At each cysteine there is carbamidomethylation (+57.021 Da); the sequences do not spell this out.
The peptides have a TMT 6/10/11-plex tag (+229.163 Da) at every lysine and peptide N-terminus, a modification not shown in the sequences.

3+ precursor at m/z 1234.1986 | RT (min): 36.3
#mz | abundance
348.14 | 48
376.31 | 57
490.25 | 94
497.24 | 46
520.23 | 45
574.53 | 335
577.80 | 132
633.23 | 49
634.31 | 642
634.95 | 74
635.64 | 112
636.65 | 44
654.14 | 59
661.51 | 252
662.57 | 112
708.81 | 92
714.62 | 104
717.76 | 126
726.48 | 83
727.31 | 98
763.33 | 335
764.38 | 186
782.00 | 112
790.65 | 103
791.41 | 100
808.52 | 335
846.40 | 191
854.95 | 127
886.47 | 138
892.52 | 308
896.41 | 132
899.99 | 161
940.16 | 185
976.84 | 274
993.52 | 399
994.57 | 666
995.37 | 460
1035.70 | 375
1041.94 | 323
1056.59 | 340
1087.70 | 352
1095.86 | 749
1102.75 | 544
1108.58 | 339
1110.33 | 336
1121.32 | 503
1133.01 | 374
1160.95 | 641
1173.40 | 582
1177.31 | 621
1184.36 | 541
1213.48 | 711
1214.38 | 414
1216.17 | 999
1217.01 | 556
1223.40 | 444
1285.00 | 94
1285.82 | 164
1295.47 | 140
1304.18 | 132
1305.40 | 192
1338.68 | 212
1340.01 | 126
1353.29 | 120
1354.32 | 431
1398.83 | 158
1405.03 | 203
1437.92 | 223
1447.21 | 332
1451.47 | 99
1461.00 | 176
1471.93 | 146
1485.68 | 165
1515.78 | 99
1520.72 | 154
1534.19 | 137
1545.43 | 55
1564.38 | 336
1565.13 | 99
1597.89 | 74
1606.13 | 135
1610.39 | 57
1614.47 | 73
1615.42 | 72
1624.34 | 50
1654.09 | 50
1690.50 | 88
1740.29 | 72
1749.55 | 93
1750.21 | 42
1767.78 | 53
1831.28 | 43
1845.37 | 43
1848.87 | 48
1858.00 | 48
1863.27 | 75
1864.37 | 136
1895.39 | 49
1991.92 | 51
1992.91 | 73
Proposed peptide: STGVSFWTQDSDENEQEQQS(ph)DTEEGSNK
Assignment confidence: 65%
Competing matches: STGVSFWTQDS(ph)DENEQEQQSDTEEGSNK (35%)
Protein: Protein phosphatase 1 regulatory subunit 12A (PPP1R12A, O14974)
Protein positions: 852-879
Labelled peaks, assuming the first: 376.31 [y1] | 490.25 [y2] | 497.24 [y7^2+] | 574.53 [b4] | 634.31 [y4] | 661.51 [b5] | 662.57 [b5 isotope] | 763.33 [y5] | 764.38 [y5 isotope] | 782.00 [y12-H3PO4^2+] | 808.52 [b6] | 892.52 [y6] | 993.52 [y7] | 994.57 [b7] | 995.37 [b7 isotope] | 1095.86 [b8] | 1108.58 [y8] | 1133.01 [y18-H3PO4^2+] | 1213.48 [b19^2+] | 1338.68 [b10] | 1354.32 [y21^2+] | 1405.03 [b22^2+] | 1447.21 [y22^2+] | 1471.93 [y23-H3PO4^2+] | 1520.72 [y23^2+] | 1534.19 [b24^2+] | 1564.38 [y24^2+] | 1606.13 [b26^2+] | 1614.47 [b27-H3PO4^2+] | 1654.09 [b27-H2O^2+]

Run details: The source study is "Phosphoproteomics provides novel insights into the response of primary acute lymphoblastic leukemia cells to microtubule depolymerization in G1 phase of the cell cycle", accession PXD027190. The sample comes from Homo sapiens. Sample conditions: strain: ALL-5 primary acute lymphoblastic leukemia cells; material: cells (G1 phase, elutriated); health: acute lymphoblastic leukemia; medium: Iscove's Modified Dulbecco's Medium with supplements; extract: phosphopeptide enriched (TiO2 and Fe-NTA). Cleavage enzyme: trypsin. The instrument used was Orbitrap Fusion Lumos. The fragment scans are low resolution (about ±0.5 m/z).